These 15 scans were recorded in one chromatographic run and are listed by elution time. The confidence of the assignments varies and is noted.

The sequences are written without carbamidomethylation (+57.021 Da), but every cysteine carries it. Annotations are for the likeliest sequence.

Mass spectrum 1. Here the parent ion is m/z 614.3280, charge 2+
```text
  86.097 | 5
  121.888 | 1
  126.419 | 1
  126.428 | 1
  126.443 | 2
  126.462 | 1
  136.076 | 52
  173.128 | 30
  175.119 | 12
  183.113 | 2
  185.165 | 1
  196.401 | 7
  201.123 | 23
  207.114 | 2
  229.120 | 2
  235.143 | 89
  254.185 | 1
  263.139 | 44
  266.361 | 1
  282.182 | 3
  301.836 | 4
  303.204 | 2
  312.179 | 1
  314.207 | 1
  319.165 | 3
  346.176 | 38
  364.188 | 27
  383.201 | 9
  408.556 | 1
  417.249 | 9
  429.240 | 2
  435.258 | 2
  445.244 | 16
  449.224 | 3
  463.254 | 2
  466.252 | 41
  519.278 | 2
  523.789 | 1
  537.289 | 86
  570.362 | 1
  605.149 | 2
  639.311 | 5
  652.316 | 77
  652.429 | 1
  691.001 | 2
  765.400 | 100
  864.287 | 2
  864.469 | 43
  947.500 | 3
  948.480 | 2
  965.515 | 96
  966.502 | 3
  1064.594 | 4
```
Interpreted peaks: 175.119: y1, 312.179: y2, 466.252: y4, 537.289: y5, 652.316: y6, 765.400: y7, 383.201: y7(2+), 864.469: y8, 965.515: y9, 1064.594: y10, 263.139: b2, 364.188: b3, 463.254: b4, 449.224: y4-NH3, 947.500: y9-H2O, 523.789: y10-H2O(2+), 346.176: b3-H2O, 445.244: b4-H2O, 235.143: a2, 435.258: a4, 173.128: internal VT-CO, 183.113: internal VT-H2O, 201.123: internal VT, 229.120: internal ID, 314.207: internal TVI, 86.097: Imm-L/I, 136.076: Imm-Y
Interpretation: YVTVIDAPGHR
Chance of being right: 99%
Competing matches: none
Residues the ladder does not order: P8-G9

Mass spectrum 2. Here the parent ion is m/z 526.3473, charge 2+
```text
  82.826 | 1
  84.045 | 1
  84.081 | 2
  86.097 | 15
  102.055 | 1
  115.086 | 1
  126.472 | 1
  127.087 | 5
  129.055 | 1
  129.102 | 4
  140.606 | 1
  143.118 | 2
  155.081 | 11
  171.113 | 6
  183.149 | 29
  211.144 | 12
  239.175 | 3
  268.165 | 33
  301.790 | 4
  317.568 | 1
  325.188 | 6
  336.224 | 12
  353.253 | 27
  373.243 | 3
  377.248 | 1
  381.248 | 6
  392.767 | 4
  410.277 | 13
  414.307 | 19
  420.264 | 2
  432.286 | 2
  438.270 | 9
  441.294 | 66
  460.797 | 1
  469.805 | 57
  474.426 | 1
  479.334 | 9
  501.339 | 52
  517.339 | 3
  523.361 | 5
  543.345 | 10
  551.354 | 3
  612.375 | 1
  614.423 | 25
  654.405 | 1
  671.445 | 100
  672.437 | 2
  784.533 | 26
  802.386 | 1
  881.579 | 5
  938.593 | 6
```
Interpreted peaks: 414.307: y3, 501.339: y4, 614.423: y5, 671.445: y6, 336.224: y6(2+), 784.533: y7, 392.767: y7(2+), 881.579: y8, 441.294: y8(2+), 938.593: y9, 469.805: y9(2+), 171.113: b2, 268.165: b3, 381.248: b4, 438.270: b5, 551.354: b6, 129.102: y1-H2O, 432.286: y8-H2O(2+), 460.797: y9-H2O(2+), 420.264: b5-H2O, 143.118: a2, 353.253: a4, 410.277: a5, 523.361: a6, 517.339: parent-H2O(2+), 127.087: internal GP-CO, 155.081: internal GP, 183.149: internal PL-CO, 211.144: internal PL, 325.188: internal GPLG, 84.081: Imm-K-NH3, 86.097: Imm-L/I
Interpretation: IGPLGLSPK[Trimethyl]K
Chance of being right: 90%
Competing matches: none
Residues the ladder does not order: P8-K10

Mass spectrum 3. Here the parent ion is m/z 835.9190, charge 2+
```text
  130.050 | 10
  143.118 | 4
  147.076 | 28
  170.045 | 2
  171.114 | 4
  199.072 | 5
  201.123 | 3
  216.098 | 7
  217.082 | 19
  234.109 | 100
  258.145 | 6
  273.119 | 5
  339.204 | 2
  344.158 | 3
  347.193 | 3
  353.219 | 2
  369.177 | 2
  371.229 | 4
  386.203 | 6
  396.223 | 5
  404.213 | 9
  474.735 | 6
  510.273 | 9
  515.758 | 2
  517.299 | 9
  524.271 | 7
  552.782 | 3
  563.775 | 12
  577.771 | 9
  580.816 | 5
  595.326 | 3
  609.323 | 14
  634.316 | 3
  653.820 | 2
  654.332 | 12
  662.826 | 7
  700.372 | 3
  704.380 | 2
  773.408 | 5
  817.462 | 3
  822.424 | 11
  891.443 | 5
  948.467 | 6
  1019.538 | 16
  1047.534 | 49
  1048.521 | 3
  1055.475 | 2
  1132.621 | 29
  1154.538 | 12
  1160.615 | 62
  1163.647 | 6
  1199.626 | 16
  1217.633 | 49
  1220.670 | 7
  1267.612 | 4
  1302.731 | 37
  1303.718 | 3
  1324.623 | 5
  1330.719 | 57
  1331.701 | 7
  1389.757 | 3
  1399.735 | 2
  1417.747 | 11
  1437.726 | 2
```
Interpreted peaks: 147.076: y1, 234.109: y2, 347.193: y3, 404.213: y4, 517.299: y5, 273.119: b3, 344.158: b4, 654.332: b7, 1055.475: b11, 1154.538: b12, 577.771: b12(2+), 1267.612: b13, 634.316: b13(2+), 662.826: b14(2+), 1437.726: b15, 130.050: y1-NH3, 216.098: y2-H2O, 217.082: y2-NH3, 386.203: y4-H2O, 653.820: b14-H2O(2+), 258.145: internal GIS, 371.229: internal IGIS
Interpretation: TGNAGPRP[Oxidation]ACGVIGISQ
Chance of being right: 40%
Competing matches: none

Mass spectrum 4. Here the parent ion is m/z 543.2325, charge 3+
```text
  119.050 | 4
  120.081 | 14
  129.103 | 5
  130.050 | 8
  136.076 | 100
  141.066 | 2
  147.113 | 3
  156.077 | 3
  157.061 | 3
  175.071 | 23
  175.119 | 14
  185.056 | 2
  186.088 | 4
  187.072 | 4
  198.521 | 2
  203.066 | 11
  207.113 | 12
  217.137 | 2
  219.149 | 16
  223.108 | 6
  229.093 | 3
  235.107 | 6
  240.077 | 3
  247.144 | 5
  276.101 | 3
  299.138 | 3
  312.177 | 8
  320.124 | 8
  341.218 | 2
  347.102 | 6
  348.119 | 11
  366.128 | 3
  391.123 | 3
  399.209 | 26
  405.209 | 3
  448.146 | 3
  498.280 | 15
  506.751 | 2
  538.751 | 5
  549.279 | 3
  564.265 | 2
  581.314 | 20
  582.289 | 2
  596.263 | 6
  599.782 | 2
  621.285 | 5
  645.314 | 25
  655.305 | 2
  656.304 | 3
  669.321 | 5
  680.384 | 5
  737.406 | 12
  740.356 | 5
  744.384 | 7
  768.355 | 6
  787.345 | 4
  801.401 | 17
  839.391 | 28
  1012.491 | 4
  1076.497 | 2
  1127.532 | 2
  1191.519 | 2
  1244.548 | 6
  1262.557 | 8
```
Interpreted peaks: 175.119: y1, 312.177: y2, 399.209: y3, 498.280: y4, 645.314: y5, 744.384: y6, 801.401: y7, 1076.497: y9, 538.751: y9(2+), 1191.519: y10, 596.263: y10(2+), 1262.557: y11, 203.066: b2, 366.128: b3, 581.314: y5-CH4SO, 680.384: y6-CH4SO, 737.406: y7-CH4SO, 1012.491: y9-CH4SO, 506.751: y9-CH4SO(2+), 564.265: y10-CH4SO(2+), 1244.548: y11-H2O, 185.056: b2-H2O, 348.119: b3-H2O, 175.071: a2, 187.072: internal AD, 207.113: internal YA-CO, 235.107: internal YA, 391.123: internal DGW[Dioxidation], 448.146: internal DGW[Dioxidation]G, 136.076: Imm-Y
Interpretation: DSYADGW[Dioxidation]GVM[Oxidation]VSHR
Chance of being right: 90%
Competing matches: none
Residues the ladder does not order: D1-S2, G6-W7

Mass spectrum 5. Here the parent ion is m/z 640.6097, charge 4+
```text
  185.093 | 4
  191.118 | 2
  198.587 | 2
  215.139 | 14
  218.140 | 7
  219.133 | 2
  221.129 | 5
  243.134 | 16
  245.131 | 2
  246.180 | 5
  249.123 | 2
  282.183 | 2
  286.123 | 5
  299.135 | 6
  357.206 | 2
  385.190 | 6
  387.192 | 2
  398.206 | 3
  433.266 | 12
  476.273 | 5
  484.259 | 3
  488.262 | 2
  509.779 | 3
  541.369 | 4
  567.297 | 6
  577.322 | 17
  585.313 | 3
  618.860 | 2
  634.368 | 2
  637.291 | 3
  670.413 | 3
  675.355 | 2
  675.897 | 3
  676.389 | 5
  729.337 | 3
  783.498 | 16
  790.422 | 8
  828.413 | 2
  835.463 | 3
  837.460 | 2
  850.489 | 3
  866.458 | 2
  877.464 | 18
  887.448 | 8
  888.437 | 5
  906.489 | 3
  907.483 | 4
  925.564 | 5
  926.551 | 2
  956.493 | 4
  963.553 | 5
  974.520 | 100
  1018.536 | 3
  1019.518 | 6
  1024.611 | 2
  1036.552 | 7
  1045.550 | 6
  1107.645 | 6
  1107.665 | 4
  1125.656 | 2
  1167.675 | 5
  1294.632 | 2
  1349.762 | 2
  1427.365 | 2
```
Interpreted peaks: 246.180: y2, 476.273: y4, 577.322: y5, 676.389: y6, 790.422: y7, 877.464: y8, 974.520: y9, 1045.550: y10, 243.134: b2, 783.498: b7, 1167.675: b11, 357.206: y3-H2O, 956.493: y9-H2O, 1349.762: b13-H2O, 675.897: b13-NH3(2+), 215.139: a2, 185.093: internal PS, 221.129: internal TF-CO, 249.123: internal TF, 286.123: internal PGM, 299.135: internal PSN, 385.190: internal PGMV, 398.206: internal PSNV, 484.259: internal PGMVV
Interpretation: IETGVLK[Trimethyl]PGMVVTFAPSNVTTEVK
Chance of being right: 35%
Competing matches: none

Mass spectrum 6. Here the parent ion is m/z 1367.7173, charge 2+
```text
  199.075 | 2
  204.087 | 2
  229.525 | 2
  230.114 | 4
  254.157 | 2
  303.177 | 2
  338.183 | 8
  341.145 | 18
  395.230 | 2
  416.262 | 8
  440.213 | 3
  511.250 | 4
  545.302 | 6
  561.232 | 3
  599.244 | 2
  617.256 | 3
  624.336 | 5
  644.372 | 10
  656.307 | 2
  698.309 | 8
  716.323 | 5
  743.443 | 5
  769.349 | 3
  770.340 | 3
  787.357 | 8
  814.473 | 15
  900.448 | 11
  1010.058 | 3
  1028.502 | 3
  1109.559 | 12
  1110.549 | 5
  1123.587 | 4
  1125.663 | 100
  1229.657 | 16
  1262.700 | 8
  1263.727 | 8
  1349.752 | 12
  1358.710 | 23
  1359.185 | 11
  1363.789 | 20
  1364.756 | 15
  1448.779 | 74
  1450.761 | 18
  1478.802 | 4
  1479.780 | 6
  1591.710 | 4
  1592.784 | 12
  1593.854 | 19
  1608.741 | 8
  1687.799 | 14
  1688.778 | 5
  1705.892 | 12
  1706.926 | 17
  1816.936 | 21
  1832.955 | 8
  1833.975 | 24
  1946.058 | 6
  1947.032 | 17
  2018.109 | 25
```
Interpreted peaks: 303.177: y2, 416.262: y3, 545.302: y4, 644.372: y5, 743.443: y6, 814.473: y7, 1125.663: y10, 1262.700: y11, 1363.789: y12, 1478.802: y13, 1705.892: y15, 1833.975: y16, 1947.032: y17, 2018.109: y18, 617.256: b5, 716.323: b6, 787.357: b7, 900.448: b8, 1028.502: b9, 1608.741: b14, 1816.936: y16-NH3, 599.244: b5-H2O, 698.309: b6-H2O, 769.349: b7-H2O, 770.340: b7-NH3, 1123.587: b10-H2O, 1591.710: b14-NH3, 1687.799: b15-H2O, 1688.778: b15-NH3, 1358.710: parent-NH3(2+), 341.145: internal PDQ, 440.213: internal PDQV, 511.250: internal PDQVA, 624.336: internal PDQVAI
Interpretation: EFPDQVAIQLNDTHPTLAVVELQR with an M+1 precursor
Chance of being right: 99%
Competing matches: none
Residues the ladder does not order: E1-Q5, L10-N11, P15-L17, Q23-R24

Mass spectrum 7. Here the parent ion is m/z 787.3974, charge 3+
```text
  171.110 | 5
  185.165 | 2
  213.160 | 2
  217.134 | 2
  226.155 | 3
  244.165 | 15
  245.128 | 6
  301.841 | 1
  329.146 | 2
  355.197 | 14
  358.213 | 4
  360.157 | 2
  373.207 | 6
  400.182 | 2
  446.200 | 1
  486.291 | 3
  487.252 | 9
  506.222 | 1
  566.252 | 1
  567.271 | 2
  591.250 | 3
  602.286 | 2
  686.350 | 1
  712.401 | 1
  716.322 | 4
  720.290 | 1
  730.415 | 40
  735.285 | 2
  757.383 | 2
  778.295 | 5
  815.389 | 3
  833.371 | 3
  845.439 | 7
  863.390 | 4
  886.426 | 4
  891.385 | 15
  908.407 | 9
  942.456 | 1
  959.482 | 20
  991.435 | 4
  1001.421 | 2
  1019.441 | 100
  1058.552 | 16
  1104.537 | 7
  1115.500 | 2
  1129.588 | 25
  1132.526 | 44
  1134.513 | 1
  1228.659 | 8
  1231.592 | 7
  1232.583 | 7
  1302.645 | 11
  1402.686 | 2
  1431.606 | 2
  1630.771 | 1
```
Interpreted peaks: 244.165: y2, 373.207: y3, 486.291: y4, 730.415: y6, 845.439: y7, 959.482: y8, 1058.552: y9, 1129.588: y10, 1228.659: y11, 778.295: b7, 891.385: b8, 446.200: b8(2+), 1019.441: b9, 1132.526: b10, 1231.592: b11, 1630.771: b15, 226.155: y2-H2O, 355.197: y3-H2O, 712.401: y6-H2O, 942.456: y8-NH3, 1115.500: b10-NH3, 863.390: a8, 1104.537: a10, 185.165: internal IV-CO, 213.160: internal IV, 217.134: internal PF-CO, 245.128: internal PF, 329.146: internal VND, 358.213: internal PFI, 360.157: internal DPF, 400.182: internal AVND, 487.252: internal PFIE
Interpretation: N[Ammonia-loss]AIEHDDIQIVAVNDPFIEPK
Chance of being right: 65%
Competing matches: none

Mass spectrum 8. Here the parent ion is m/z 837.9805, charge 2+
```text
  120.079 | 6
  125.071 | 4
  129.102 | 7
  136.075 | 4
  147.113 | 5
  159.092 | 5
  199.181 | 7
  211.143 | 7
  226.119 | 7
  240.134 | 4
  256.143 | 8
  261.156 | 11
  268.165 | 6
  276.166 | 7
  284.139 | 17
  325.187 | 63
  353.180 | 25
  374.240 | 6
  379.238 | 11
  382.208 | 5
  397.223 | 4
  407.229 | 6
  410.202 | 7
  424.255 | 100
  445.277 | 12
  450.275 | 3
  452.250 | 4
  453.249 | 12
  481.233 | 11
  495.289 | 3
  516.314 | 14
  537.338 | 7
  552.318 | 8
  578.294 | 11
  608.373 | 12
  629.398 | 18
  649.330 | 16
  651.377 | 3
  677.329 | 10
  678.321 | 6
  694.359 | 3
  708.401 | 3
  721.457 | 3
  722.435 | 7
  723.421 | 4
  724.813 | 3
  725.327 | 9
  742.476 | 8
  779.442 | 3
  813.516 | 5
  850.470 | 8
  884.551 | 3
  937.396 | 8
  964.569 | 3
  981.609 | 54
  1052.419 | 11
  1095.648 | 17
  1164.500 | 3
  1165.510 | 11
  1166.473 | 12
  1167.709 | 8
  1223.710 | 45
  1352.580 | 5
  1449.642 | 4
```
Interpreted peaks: 147.113: y1, 261.156: y2, 374.240: y3, 445.277: y4, 516.314: y5, 629.398: y6, 742.476: y7, 813.516: y8, 884.551: y9, 981.609: y10, 1095.648: y11, 1223.710: y13, 353.180: b4, 452.250: b5, 694.359: b8, 779.442: y17-H2O(2+), 677.329: b8-NH3, 129.102: a2, 226.119: a3, 325.187: a4, 424.255: a5, 240.134: internal PAA, 537.338: internal PAAILA
Interpretation: VGD[Dehydrated]VVGANPAAILAALNK
Chance of being right: 80%
Competing matches: none

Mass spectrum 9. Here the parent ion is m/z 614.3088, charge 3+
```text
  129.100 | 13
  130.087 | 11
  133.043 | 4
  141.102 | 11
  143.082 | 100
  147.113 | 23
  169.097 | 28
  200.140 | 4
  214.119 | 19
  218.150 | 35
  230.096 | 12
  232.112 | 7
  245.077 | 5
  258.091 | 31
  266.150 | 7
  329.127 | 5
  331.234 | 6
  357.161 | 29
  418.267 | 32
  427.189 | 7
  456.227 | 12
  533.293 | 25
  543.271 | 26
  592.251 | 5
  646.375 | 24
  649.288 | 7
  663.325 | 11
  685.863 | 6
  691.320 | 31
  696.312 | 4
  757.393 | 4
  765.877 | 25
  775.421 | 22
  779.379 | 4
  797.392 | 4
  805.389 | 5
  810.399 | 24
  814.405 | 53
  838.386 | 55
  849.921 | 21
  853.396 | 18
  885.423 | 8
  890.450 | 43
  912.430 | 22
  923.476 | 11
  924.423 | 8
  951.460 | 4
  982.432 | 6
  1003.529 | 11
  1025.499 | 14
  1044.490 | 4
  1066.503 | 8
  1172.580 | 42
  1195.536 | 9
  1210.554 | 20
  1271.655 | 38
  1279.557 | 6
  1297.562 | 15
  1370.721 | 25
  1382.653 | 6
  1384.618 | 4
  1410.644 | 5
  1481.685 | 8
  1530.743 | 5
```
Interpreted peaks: no assignments
Interpretation: unknown

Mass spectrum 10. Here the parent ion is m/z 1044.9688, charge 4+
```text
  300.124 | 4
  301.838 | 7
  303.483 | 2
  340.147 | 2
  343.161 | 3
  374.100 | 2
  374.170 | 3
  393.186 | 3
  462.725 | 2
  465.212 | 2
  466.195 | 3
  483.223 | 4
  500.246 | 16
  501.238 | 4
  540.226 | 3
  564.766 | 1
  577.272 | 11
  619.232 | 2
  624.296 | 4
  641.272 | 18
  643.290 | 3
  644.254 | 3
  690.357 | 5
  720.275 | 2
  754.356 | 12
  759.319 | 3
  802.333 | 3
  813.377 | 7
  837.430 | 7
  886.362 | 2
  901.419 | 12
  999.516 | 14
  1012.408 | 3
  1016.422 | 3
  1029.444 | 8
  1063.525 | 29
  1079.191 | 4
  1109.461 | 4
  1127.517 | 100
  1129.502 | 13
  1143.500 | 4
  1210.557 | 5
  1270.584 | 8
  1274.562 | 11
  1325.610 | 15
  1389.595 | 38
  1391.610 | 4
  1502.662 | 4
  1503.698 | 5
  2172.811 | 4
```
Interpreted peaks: 540.226: y4, 641.272: y5, 754.356: y6, 901.419: y7, 1127.517: y9, 500.246: b5, 813.377: b8, 1029.444: b10, 1270.584: b12, 483.223: b5-NH3, 1012.408: b10-NH3, 343.161: internal NEV, 374.170: internal FPE, 643.290: internal PSESEL
Interpretation: SLGQNPSESELQDM[Oxidation]INEVDADNNGTIDFPEFLTMM[Dioxidation]AR
Chance of being right: 20%
Competing matches: SLGQNPSESELQDM[Oxidation]INEVDADNNGTIDFPEFLTM[Dioxidation]MAR, probability 20%
The doubt is over which residue is modified.

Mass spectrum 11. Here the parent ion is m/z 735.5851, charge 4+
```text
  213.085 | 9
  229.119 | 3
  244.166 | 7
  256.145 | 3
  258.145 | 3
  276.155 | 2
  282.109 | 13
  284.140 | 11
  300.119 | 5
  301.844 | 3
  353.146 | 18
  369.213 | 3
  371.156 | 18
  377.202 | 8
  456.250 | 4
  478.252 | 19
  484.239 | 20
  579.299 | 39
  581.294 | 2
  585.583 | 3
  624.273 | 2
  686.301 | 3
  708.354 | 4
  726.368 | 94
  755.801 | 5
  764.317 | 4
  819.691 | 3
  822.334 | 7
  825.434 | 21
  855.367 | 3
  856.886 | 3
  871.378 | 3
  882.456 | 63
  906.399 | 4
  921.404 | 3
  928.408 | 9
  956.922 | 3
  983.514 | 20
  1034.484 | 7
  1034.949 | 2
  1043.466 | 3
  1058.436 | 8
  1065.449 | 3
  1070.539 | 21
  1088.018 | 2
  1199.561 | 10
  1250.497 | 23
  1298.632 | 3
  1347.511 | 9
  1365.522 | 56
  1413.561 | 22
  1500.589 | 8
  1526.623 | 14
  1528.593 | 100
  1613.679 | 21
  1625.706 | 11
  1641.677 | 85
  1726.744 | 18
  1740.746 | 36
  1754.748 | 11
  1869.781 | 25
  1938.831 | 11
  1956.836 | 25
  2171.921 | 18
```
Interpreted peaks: 276.155: y2, 377.202: y3, 478.252: y4, 579.299: y5, 726.368: y6, 825.434: y7, 882.456: y8, 983.514: y9, 1070.539: y10, 928.408: y17(2+), 1043.466: y19(2+), 213.085: b2, 300.119: b3, 371.156: b4, 484.239: b5, 581.294: b6, 1365.522: b13, 1528.593: b14, 1641.677: b15, 1740.746: b16, 1869.781: b17, 1956.836: b18, 258.145: y2-H2O, 708.354: y6-H2O, 1034.949: y19-NH3(2+), 282.109: b3-H2O, 353.146: b4-H2O, 1347.511: b13-H2O, 1500.589: a14, 1613.679: a15, 229.119: internal VE, 256.145: internal PW-CO, 284.140: internal PW, 369.213: internal PSAI
Interpretation: DPSAIPWSETGADYIVESTGVFTTTEK with a calcium ion in place of two protons (+37.947 Da); the site is not settled
Chance of being right: 90%
Competing matches: none

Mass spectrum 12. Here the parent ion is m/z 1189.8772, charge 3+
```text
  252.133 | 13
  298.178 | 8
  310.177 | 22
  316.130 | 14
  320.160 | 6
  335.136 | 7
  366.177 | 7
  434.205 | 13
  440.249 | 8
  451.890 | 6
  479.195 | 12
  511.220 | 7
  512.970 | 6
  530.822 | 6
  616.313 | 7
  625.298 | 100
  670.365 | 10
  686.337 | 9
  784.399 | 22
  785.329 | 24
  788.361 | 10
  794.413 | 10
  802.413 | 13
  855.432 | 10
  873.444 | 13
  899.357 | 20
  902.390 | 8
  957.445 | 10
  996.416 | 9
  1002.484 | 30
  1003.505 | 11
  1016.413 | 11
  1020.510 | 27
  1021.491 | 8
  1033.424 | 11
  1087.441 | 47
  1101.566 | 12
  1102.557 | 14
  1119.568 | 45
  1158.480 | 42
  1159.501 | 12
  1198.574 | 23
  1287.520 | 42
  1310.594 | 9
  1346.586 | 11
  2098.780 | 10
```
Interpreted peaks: 310.177: y2, 625.298: y4, 785.329: y5, 899.357: y6, 1087.441: y8, 1158.480: y9, 1287.520: y10, 320.160: b3, 434.205: b4, 802.413: b8, 873.444: b9, 1020.510: b10, 1119.568: b11, 511.220: y3-NH3, 784.399: b8-H2O, 855.432: b9-H2O, 1002.484: b10-H2O, 1003.505: b10-NH3, 1101.566: b11-H2O, 1102.557: b11-NH3, 298.178: internal PIS, 316.130: internal PW[Dioxidation], 335.136: internal GYN, 440.249: internal PATVA
Interpretation: VGYNPATVAFVPISGFNGDNM[Oxidation]LEASTNCPW[Dioxidation]YK
Chance of being right: 40%
Competing matches: none

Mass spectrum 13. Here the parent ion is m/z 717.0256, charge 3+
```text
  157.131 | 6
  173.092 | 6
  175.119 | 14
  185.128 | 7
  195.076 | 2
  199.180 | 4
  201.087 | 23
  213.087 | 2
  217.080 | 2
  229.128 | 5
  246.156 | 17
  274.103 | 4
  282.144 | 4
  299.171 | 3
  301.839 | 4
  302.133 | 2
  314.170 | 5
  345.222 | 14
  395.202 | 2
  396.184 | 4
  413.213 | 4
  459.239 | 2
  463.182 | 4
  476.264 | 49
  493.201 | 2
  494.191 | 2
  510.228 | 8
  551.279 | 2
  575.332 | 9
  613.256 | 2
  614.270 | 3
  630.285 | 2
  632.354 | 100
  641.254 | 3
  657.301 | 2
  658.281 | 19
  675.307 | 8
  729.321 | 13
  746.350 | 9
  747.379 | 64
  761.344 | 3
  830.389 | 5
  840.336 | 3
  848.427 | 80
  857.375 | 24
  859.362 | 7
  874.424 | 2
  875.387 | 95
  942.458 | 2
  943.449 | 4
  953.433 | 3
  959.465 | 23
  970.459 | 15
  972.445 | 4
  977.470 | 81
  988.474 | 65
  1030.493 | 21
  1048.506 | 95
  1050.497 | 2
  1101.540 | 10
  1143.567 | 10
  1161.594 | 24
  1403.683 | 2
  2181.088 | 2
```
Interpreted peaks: 175.119: y1, 246.156: y2, 345.222: y3, 476.264: y4, 575.332: y5, 632.354: y6, 747.379: y7, 848.427: y8, 977.470: y9, 1048.506: y10, 1161.594: y11, 299.171: b3, 413.213: b4, 675.307: b6, 746.350: b7, 875.387: b8, 988.474: b9, 229.128: y2-NH3, 459.239: y4-NH3, 959.465: y9-H2O, 1030.493: y10-H2O, 282.144: b3-NH3, 395.202: b4-H2O, 396.184: b4-NH3, 510.228: b5-H2O, 657.301: b6-H2O, 658.281: b6-NH3, 729.321: b7-NH3, 857.375: b8-H2O, 970.459: b9-H2O, 173.092: internal AE-CO, 185.128: internal LA, 201.087: internal AE, 217.080: internal TD, 274.103: internal TDG, 302.133: internal AET, 314.170: internal AEI, 463.182: internal N[Deamidated]FAE
Interpretation: QGLNN[Deamidated]FAEILAETDGVMVAR
Chance of being right: 95%
Competing matches: none
Residues the ladder does not order: Q1-L3, N5-F6

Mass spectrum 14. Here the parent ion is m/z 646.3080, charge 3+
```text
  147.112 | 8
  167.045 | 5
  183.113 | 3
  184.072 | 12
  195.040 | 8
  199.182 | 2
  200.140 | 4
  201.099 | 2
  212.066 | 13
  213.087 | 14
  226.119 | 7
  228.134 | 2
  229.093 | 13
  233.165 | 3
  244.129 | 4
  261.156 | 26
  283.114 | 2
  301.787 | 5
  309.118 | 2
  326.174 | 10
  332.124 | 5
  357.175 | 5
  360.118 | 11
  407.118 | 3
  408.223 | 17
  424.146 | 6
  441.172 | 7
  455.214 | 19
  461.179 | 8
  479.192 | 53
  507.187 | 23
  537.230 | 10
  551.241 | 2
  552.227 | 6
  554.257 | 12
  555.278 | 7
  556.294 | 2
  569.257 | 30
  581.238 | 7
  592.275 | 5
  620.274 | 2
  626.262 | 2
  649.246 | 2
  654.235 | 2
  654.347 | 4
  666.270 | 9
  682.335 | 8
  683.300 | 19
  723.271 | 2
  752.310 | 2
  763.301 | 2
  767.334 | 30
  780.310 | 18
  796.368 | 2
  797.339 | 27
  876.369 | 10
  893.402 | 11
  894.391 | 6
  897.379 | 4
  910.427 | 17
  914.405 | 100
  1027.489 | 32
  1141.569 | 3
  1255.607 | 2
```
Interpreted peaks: 147.112: y1, 261.156: y2, 408.223: y3, 767.334: y6, 914.405: y7, 1027.489: y8, 229.093: b2, 441.172: b4, 554.257: b5, 683.300: b6, 797.339: b7, 910.427: b8, 244.129: y2-NH3, 897.379: y7-NH3, 212.066: b2-NH3, 309.118: b3-NH3, 424.146: b4-NH3, 537.230: b5-NH3, 666.270: b6-NH3, 780.310: b7-NH3, 893.402: b8-NH3, 201.099: a2, 200.140: internal NL-CO, 213.087: internal PD, 228.134: internal NL, 326.174: internal PDL, 357.175: internal LEN, 360.118: internal FD[Dehydrated]D, 455.214: internal PDLE, 507.187: internal FD[Dehydrated]DF, 569.257: internal PDLEN, 682.335: internal PDLENL
Interpretation: NNPDLENLLFD[Dehydrated]DFFNK
Chance of being right: 45%
Competing matches: NNPDLENLLFDD[Dehydrated]FFNK, probability 45%
The doubt is over which residue is modified.

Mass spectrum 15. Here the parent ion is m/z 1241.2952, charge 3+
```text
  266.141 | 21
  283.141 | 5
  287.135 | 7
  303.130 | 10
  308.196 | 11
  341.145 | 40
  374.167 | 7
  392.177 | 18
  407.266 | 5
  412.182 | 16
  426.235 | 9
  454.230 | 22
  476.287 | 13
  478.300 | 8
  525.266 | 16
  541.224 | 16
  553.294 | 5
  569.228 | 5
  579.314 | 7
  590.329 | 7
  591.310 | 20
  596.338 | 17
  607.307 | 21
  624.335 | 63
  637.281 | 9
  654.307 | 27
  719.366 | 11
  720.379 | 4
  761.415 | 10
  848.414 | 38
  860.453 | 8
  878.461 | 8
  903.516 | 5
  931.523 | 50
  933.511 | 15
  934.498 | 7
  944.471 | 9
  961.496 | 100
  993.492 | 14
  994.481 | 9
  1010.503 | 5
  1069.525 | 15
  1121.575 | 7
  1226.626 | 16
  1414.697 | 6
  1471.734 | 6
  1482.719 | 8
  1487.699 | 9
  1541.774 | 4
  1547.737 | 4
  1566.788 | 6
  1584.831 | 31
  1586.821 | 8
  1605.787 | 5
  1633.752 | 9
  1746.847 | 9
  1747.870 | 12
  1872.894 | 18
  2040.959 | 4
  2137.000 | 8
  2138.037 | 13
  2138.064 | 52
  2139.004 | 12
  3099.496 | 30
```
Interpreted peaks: 392.177: y5, 1547.737: y14, 1872.894: y17, 2138.037: y20, 1069.525: y20(2+), 624.335: b6, 931.523: b9, 1471.734: b14, 1584.831: b15, 287.135: y4-H2O, 374.167: y5-H2O, 607.307: b6-NH3, 596.338: a6, 283.141: internal PAN, 303.130: internal SGAS, 308.196: internal LPP, 341.145: internal PDQ, 412.182: internal APDQ, 454.230: internal PDQL, 476.287: internal PPLPA, 541.224: internal PANEE, 590.329: internal PPLPAN, 591.310: internal PPAPID, 654.307: internal PANEEL
Interpretation: VAPDQLPPLPANEELPPAPIDSSIDKW[Dioxidation]FFISGASA
Chance of being right: 35%
Competing matches: none

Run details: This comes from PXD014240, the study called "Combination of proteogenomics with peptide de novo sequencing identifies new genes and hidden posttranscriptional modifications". The specimen is from Sordaria macrospora. The digesting enzyme was trypsin.